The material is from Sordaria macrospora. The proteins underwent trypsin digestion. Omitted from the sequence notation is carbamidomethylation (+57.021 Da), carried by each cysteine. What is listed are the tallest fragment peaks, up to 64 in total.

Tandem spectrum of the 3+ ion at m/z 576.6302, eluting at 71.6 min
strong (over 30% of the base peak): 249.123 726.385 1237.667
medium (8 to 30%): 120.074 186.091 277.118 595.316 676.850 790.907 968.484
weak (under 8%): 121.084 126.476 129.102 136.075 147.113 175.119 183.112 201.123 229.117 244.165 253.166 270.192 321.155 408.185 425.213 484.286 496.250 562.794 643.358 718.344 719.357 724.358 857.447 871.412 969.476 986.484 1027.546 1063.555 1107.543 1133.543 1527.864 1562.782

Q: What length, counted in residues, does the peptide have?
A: Residues: 14.

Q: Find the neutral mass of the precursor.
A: Using (m/z − 1.00728) × 3, the mass is 1726.869 Da.

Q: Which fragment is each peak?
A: [(175.119, "y1+"), (425.213, "y3+"), (496.250, "y4+"), (595.316, "y5+"), (724.358, "y6+"), (968.484, "y8+"), (562.794, "y9++"), (1237.667, "y10+"), (676.850, "y11++"), (726.385, "y12++"), (790.907, "y13++"), (277.118, "b2+"), (857.447, "b7+"), (1133.543, "b9+"), (321.155, "y2-NH3+"), (408.185, "y3-NH3+"), (1107.543, "y9-NH3+"), (1562.782, "y13-H2O+"), (249.123, "a2+"), (201.123, "internal EV-CO"), (229.117, "internal EV"), (270.192, "internal LR"), (484.286, "internal VDLR"), (136.075, "immonium Y")]

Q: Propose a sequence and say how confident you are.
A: FEVDLRPFEVASYR, probability 99%

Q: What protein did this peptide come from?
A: Alpha-mannosidase (SMACR_00353, A0A8S8ZHH8), residues 1072 to 1085.

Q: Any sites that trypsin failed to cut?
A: The peptide contains none.